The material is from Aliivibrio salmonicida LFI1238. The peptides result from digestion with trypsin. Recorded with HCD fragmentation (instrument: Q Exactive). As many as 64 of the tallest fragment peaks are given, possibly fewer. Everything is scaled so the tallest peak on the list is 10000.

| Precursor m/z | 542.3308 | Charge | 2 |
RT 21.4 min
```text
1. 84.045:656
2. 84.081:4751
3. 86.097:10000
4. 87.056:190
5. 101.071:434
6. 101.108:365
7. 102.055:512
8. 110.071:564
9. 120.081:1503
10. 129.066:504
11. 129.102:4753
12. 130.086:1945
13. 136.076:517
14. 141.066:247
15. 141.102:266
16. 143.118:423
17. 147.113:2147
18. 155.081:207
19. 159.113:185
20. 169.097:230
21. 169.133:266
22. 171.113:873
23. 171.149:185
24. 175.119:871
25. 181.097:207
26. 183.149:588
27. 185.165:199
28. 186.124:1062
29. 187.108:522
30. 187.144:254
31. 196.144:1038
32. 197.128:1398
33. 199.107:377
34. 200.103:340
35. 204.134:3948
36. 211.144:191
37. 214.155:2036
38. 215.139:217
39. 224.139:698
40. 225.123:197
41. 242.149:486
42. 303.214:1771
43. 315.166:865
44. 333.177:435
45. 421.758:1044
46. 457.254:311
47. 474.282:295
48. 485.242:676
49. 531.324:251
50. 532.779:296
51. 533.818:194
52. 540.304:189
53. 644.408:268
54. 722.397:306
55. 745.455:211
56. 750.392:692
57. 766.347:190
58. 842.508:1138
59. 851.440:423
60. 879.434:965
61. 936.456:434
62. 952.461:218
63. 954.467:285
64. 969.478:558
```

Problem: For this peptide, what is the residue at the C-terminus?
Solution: It is arginine (R).

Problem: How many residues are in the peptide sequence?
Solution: 9 residues.

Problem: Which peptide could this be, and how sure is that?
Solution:
1. QLPTILDKR - 0.99

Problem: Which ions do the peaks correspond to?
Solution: 84.05 -> imm Q-NH3; 84.08 -> imm K-NH3; 86.10 -> imm L/I; 101.07 -> a1; 101.11 -> imm K; 175.12 -> y1; 214.16 -> a2; 224.14 -> b2-H2O; 225.12 -> b2-NH3; 242.15 -> b2; 303.21 -> y2; 421.76 -> y7²⁺; 531.32 -> y4; 533.82 -> precursor-NH3²⁺; 540.30 -> internal PTILD; 644.41 -> y5; 745.46 -> y6; 842.51 -> y7
Looks chimeric with: IGFRFEEGK (2+, m/z 541.79): 147.11 -> y1; 171.11 -> b2; 204.13 -> y2; 333.18 -> y3; 474.28 -> b4; 750.39 -> b6; 879.43 -> b7; 936.46 -> b8; 969.48 -> y8